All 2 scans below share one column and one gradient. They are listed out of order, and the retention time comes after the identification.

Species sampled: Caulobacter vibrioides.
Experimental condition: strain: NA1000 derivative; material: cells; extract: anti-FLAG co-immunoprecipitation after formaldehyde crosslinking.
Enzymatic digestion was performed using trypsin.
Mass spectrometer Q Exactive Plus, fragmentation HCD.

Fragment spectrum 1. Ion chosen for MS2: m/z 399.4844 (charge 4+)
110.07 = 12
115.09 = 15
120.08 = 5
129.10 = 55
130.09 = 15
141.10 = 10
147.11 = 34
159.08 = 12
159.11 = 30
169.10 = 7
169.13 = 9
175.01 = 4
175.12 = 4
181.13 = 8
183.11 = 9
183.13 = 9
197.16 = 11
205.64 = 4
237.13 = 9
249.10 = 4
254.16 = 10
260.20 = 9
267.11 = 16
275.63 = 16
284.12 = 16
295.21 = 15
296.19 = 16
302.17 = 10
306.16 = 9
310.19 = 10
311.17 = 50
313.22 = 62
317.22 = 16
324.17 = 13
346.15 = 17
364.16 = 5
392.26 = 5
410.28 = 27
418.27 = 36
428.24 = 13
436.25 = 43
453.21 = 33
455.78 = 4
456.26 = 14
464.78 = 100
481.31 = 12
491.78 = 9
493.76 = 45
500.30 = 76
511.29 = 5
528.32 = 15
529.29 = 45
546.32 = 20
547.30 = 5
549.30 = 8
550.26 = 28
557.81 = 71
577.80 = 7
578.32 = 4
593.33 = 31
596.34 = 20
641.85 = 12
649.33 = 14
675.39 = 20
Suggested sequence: KALPADAPRPGAFRK 99%
Assignments:
- 120.08: imm(F)
- 129.10: y1-18
- 130.09: y1-17
- 141.10: PA-28 internal
- 147.11: y1
- 169.10: PA internal
- 183.11: b2-17
- 205.64: b4^2
- 254.16: PR internal
- 284.12: PAD internal
- 295.21: b3-18
- 296.19: b3-17
- 310.19: y8^3
- 313.22: b3
- 392.26: b4-18
- 410.28: b4
- 428.24: y12^3
- 456.26: y8-17^2
- 464.78: y8^2
- 481.31: b5
- 491.78: y9-17^2
- 500.30: y9^2
- 529.29: b11-17^2
- 549.30: y10-17^2
- 557.81: y10^2
- 593.33: y11^2
- 596.34: b6
- 641.85: y12^2
- 675.39: y6
tR = 15.3 min

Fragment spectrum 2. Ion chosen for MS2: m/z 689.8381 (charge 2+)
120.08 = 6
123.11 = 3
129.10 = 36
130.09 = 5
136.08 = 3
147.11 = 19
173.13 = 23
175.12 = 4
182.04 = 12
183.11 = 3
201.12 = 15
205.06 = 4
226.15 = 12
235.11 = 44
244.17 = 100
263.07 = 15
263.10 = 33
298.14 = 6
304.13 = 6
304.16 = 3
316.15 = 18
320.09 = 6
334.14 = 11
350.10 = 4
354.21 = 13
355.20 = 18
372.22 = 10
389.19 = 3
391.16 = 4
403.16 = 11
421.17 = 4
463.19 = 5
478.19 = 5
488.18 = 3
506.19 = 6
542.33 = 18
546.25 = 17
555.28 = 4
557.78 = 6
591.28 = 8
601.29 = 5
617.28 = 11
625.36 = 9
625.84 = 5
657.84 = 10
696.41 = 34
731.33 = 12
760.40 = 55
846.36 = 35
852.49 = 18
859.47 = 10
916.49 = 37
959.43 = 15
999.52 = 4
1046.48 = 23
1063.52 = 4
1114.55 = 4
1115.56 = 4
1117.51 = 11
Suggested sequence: LSDM(ox)GVAM(ox)GLQPK 99%
Assignments:
- 129.10: y1-18
- 130.09: y1-17
- 147.11: y1
- 173.13: a2
- 183.11: b2-18
- 201.12: b2
- 205.06: M(ox)G internal
- 226.15: y2-18
- 244.17: y2
- 263.07: DM(ox) internal
- 298.14: b3-18
- 304.13: M(ox)GV internal
- 316.15: b3
- 320.09: DM(ox)G internal
- 350.10: SDM(ox) internal
- 354.21: y3-18
- 355.20: y3-17
- 372.22: y3
- 389.19: AM(ox)GL internal
- 463.19: b4
- 542.33: y5
- 555.28: b6-64
- 625.36: y6-64
- 657.84: p-64^2
- 696.41: y7-64
- 760.40: y7
- 852.49: y9-64
- 859.47: y8
- 916.49: y9
- 1063.52: y10
- 1114.55: y11-64
- 1115.56: y11-64 isotope
- 1117.51: b11-18
tR = 24.1 min